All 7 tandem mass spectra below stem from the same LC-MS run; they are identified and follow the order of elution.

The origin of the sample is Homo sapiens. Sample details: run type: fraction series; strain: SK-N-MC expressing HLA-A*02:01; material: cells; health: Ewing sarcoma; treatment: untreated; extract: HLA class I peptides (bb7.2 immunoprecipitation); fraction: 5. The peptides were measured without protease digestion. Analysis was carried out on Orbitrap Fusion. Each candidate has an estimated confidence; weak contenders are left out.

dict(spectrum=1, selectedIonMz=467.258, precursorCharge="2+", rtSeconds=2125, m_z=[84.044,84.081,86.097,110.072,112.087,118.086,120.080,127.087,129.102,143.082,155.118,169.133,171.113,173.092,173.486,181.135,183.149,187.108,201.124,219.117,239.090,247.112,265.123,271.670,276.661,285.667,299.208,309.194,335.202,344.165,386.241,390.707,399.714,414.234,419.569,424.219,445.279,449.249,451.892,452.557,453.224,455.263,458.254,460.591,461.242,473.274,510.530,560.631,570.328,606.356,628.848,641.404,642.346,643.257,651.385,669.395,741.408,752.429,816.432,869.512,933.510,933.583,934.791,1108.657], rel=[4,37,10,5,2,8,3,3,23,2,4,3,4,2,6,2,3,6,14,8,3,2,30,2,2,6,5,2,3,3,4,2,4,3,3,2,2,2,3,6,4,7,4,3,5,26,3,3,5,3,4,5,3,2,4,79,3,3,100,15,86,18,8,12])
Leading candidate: KVASSPVM[+15.9949]V [99%]
Explained intensity: 70%; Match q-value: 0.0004; Order not fixed by the main ion series: K1-A3
Interpreted peaks: 816.43 is b8; 933.51 is prec; 669.40 is b7; 84.08 is imm(K-NH3); 265.12 is y2; 473.27 is b5; 201.12 is y2-CH4SO; 118.09 is y1; 455.26 is b5-H2O; 285.67 is b6^2+; 461.24 is y4; 641.40 is a7; 570.33 is b6; 299.21 is b3; 651.39 is b7-H2O; 171.11 is internal-VA; 458.25 is prec-H2O^2+; 399.71 is b8-H2O^2+; 386.24 is b4; 752.43 is b8-CH4SO; 335.20 is b7^2+; 642.35 is y7-CH4SO; 344.17 is internal-PVM[+15.9949]; 247.11 is y2-H2O; 276.66 is b6-H2O^2+; 445.28 is a5

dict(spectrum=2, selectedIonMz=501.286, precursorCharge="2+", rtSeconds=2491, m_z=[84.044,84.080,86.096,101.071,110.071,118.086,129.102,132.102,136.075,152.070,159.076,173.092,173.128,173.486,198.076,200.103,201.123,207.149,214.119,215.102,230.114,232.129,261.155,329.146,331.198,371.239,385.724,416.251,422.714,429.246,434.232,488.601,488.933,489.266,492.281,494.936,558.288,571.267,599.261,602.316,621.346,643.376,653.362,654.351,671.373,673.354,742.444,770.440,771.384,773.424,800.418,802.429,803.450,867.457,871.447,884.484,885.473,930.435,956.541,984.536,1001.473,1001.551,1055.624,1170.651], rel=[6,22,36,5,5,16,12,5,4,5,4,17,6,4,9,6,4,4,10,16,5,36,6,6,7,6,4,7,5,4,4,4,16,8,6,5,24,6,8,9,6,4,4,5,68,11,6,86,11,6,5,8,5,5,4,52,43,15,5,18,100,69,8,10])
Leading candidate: KTAQEIVNV [99%]
Explained intensity: 49%; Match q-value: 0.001; Order not fixed by the main ion series: K1-Q4
Interpreted peaks: 770.44 is b7; 671.37 is b6; 884.48 is b8; 86.10 is imm(L/I); 232.13 is y2; 558.29 is b5; 84.08 is imm(K-NH3); 173.09 is internal-TA; 118.09 is y1; 215.10 is y2-NH3; 214.12 is y2-H2O; 331.20 is y3; 200.10 is internal-AQ; 84.04 is imm(E-H2O); 329.15 is internal-AQE; 742.44 is a7; 492.28 is prec-H2O^2+; 654.35 is b6-NH3; 867.46 is b8-NH3; 101.07 is imm(Q); 653.36 is b6-H2O; 429.25 is b4; 643.38 is a6; 385.72 is b7^2+; 434.23 is b8-NH3^2+

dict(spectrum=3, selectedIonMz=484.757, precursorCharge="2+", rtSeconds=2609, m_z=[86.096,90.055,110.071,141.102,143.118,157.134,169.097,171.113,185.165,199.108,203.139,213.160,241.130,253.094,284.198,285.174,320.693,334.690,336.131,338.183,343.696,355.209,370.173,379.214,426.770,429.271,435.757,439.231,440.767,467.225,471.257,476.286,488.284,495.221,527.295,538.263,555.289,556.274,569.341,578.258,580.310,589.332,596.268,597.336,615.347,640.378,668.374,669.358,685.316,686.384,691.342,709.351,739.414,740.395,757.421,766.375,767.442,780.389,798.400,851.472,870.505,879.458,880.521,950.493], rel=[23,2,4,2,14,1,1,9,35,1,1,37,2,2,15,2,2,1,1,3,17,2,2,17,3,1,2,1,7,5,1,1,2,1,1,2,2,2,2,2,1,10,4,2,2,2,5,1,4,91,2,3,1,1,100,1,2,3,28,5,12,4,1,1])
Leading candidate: AVLEDHTLA [99%]
Explained intensity: 23%; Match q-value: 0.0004; Order not fixed by the main ion series: A1-V2, D5-T7
Interpreted peaks: 798.40 is y7; 86.10 is imm(L/I); 284.20 is b3; 143.12 is a2; 171.11 is b2; 467.23 is internal-DHTL; 685.32 is y6; 879.46 is b8; 110.07 is imm(H); 780.39 is y7-H2O; 90.06 is y1; 556.27 is y5; 538.26 is y5-H2O; 495.22 is internal-LEDH; 766.38 is b7; 203.14 is y2
Probable second peptide in the scan: VLAPTRELA, charge 2, m/z 485.29; its peaks: 213.16 is b2; 488.28 is y4; 589.33 is y5; 686.38 is y6; 757.42 is y7; 767.44 is b7; 870.51 is y8; 880.52 is b8

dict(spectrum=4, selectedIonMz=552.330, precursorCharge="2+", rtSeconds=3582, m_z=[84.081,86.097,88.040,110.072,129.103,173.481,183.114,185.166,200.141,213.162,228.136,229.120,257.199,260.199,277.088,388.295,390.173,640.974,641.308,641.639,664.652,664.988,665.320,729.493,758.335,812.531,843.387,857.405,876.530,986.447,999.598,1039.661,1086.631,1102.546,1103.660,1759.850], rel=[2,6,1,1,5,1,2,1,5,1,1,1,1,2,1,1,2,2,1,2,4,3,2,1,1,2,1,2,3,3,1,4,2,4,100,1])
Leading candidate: NLM[+15.9949]EIVKKL [90%]
Explained intensity: 71%; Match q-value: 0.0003; Order not fixed by the main ion series: N1-L2, E4-V6, K8-L9
Interpreted peaks: 1103.66 is prec; 86.10 is imm(L/I); 200.14 is a2; 876.53 is y7; 84.08 is imm(K-NH3); 260.20 is y2; 812.53 is y7-CH4SO; 388.30 is y3; 729.49 is y6; 228.14 is b2

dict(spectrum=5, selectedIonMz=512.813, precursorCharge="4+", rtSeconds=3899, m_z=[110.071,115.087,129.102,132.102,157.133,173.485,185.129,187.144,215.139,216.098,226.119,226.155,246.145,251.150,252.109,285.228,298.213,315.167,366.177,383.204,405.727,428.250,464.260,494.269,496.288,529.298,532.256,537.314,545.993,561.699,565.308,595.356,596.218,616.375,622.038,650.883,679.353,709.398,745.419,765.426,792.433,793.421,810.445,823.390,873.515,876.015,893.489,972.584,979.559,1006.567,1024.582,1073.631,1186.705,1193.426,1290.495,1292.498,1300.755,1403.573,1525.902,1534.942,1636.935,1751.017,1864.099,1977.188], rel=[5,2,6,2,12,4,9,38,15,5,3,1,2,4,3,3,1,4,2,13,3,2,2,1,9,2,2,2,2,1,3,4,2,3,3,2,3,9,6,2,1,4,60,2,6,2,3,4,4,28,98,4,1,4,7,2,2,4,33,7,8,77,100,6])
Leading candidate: ALLPQPKNLTVKETNRLL [99%]
Explained intensity: 45%; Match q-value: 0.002; Order not fixed by the main ion series: P4-Q5, P6-K7, T14-L17
Interpreted peaks: 1864.10 is y16; 1751.02 is y15; 1525.90 is y13; 157.13 is a2; 185.13 is b2; 1636.94 is y14-NH3; 745.42 is y6; 873.52 is y7; 1977.19 is y17; 216.10 is internal-TN; 1073.63 is y9; 972.58 is y8; 565.31 is internal-PQPKN; 226.12 is internal-PQ; 616.38 is y5; 622.04 is y16^3+; 132.10 is y1; 537.31 is y9^2+; 876.02 is y15^2+; 1300.76 is y11; 650.88 is y11^2+; 428.25 is internal-NLTV; 1186.71 is y10; 226.16 is internal-PK; 298.21 is b3
Probable second peptide in the scan: TLTNVIHNL, charge 2, m/z 512.79; its peaks: 215.14 is b2; 246.15 is y2; 383.20 is y3; 496.29 is y4; 529.30 is b5; 595.36 is y5; 709.40 is y6; 810.45 is y7; 893.49 is b8

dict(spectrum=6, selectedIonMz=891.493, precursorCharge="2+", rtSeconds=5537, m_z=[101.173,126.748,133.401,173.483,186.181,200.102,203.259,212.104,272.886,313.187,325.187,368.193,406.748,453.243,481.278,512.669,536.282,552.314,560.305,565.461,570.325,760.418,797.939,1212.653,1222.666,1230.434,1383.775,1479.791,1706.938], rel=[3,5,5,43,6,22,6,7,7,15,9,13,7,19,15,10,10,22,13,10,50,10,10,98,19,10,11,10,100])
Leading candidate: AQLASVPNLQTVSVANLG [90%]
Explained intensity: 70%; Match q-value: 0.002; Order not fixed by the main ion series: A1-Q2, A4-V6, P7-Q10, T11-V12, S13-A15, N16-L17
Interpreted peaks: 1706.94 is b17; 1212.65 is y12; 570.33 is b6; 200.10 is b2; 552.31 is b6-H2O; 453.24 is b5-H2O; 1222.67 is b12; 313.19 is b3; 560.31 is y6; 760.42 is y8; 1479.79 is b15; 325.19 is internal-PNL; 212.10 is internal-PN

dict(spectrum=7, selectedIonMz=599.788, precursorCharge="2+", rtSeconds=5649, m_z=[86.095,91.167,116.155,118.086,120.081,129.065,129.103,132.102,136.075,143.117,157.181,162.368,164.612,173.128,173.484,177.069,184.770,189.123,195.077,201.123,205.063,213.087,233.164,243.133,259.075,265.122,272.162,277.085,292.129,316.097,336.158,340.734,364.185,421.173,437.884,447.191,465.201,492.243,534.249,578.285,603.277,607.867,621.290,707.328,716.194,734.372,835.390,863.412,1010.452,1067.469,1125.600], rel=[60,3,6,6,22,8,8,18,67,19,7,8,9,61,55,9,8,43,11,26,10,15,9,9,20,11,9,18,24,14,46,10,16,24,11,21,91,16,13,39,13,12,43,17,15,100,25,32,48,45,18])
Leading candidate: SLYQEIEM[+15.9949]GL [99%]
Explained intensity: 76%; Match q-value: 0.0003; Order not fixed by the main ion series: S1-L2
Interpreted peaks: 734.37 is b6; 465.20 is y4; 136.08 is imm(Y); 173.13 is a2; 86.10 is imm(L/I); 1010.45 is b8; 336.16 is y3; 1067.47 is b9; 621.29 is b5; 189.12 is y2; 578.29 is y5; 863.41 is b7; 201.12 is b2; 835.39 is y7; 292.13 is internal-YQ; 421.17 is internal-YQE; 447.19 is y4-H2O; 259.08 is internal-EM[+15.9949]-H2O; 277.09 is internal-EM[+15.9949]; 132.10 is y1; 707.33 is y6; 364.19 is b3; 492.24 is b4; 603.28 is b5-H2O; 205.06 is internal-M[+15.9949]G; 243.13 is internal-EI; 272.16 is y3-CH4SO; 177.07 is internal-M[+15.9949]G-CO